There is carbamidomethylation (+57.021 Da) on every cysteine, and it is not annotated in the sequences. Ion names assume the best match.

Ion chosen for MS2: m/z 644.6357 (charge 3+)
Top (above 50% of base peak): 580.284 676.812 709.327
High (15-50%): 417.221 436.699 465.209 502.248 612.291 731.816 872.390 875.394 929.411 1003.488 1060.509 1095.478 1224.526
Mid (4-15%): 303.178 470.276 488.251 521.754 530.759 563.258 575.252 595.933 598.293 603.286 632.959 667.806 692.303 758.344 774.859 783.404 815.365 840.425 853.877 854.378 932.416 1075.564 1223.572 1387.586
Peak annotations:
  303.178 y2
  417.221 y3
  580.284 y4
  709.327 y5
  872.390 y6
  436.699 y6²⁺
  929.411 y7
  465.209 y7²⁺
  575.252 y9²⁺
  731.816 y12²⁺
  853.877 y14²⁺
  470.276 b4
  783.404 b7
  840.425 b8
  1003.488 b9
  502.248 b9²⁺
  1060.509 b10
  530.759 b10²⁺
  1223.572 b11
  612.291 b11²⁺
  676.812 b12²⁺
  758.344 b13²⁺
  815.365 b14²⁺
  563.258 y4-NH3
  692.303 y5-NH3
  854.378 y6-H2O
  521.754 b10-H2O²⁺
  603.286 b11-H2O²⁺
  667.806 b12-H2O²⁺
Ranking:
* KPPFPTDGYGYEYNQR (secure)
Chemical formula: C89H122N22O27 | Precursor mass error: +0.2 ppm | Bond coverage: 10 of 15 | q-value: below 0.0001 | Precursor neutral mass: 1930.885 Da

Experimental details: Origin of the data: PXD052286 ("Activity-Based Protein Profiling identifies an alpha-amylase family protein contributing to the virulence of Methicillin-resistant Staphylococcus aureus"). The sample originates from Staphylococcus aureus. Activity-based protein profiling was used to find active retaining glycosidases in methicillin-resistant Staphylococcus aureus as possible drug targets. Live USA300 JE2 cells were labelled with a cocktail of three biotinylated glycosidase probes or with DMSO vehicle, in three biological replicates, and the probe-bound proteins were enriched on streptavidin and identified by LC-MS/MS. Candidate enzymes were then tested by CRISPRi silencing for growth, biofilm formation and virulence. Conditions of this sample: strain: USA300 JE2; material: cells; medium: tryptic soy agar with 100 mM MgCl2; time: 24 h growth; extract: streptavidin enrichment of probe-labelled proteins. The peptides come from proteins digested with trypsin. The instrument in this experiment was LTQ Orbitrap; ions were fragmented by CID.